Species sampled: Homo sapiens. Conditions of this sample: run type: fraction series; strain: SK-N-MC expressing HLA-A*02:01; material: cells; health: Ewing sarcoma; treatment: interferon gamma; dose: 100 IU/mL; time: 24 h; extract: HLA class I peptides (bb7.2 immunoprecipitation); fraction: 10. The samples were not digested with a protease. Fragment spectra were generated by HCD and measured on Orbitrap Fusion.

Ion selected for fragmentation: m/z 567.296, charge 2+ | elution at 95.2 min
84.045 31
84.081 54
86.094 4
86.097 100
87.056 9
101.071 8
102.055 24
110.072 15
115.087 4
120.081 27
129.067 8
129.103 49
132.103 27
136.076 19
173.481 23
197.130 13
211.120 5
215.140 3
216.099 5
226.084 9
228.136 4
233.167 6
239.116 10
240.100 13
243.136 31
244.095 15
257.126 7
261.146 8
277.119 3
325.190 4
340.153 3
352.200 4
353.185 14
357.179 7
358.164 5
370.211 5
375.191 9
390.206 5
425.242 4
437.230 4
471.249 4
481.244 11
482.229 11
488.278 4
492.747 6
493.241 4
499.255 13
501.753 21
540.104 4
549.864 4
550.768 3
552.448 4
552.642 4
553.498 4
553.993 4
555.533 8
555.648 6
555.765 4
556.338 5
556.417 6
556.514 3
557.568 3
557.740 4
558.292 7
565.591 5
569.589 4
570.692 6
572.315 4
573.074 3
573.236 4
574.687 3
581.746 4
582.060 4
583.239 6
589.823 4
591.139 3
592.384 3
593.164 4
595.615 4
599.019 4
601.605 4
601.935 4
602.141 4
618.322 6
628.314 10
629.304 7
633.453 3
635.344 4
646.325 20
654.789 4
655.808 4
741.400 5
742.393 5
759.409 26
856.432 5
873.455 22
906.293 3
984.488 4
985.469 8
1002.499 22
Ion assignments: 84.045 -> E-18 immonium, 86.097 -> L/I immonium, 87.056 -> N immonium, 101.071 -> a1, 102.055 -> E immonium, 120.081 -> F immonium, 132.103 -> y1, 216.099 -> int. NE-28, 226.084 -> int. NE-18, 228.136 -> int. LN, 239.116 -> b2-18, 240.100 -> b2-17, 243.136 -> y2-18, 244.095 -> int. NE, 257.126 -> b2, 261.146 -> y2, 277.119 -> int. EF, 352.200 -> b3-18, 353.185 -> b3-17, 357.179 -> y3-18, 358.164 -> y3-17, 370.211 -> b3, 375.191 -> y3, 390.206 -> int. LEF, 471.249 -> y4-17, 481.244 -> b4-18, 482.229 -> b4-17, 488.278 -> y4, 499.255 -> b4, 558.292 -> precursor-18(2+), 618.322 -> y5-17, 628.314 -> b5-18, 629.304 -> b5-17, 635.344 -> y5, 646.325 -> b5, 741.400 -> b6-18, 759.409 -> b6, 856.432 -> b7-17, 873.455 -> b7, 984.488 -> b8-18, 985.469 -> b8-17, 1002.499 -> b8
Possible sequences:
- QQLEFLNEI, probability 99%
Modifications: none
Molecular formula: C51H80N12O17
Calculated monoisotopic mass: 1132.5764 Da
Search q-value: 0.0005
Source protein: Tetratricopeptide repeat protein 21B (TTC21B, Q7Z4L5)
Organism: Homo sapiens
Residues whose order the peaks leave open: none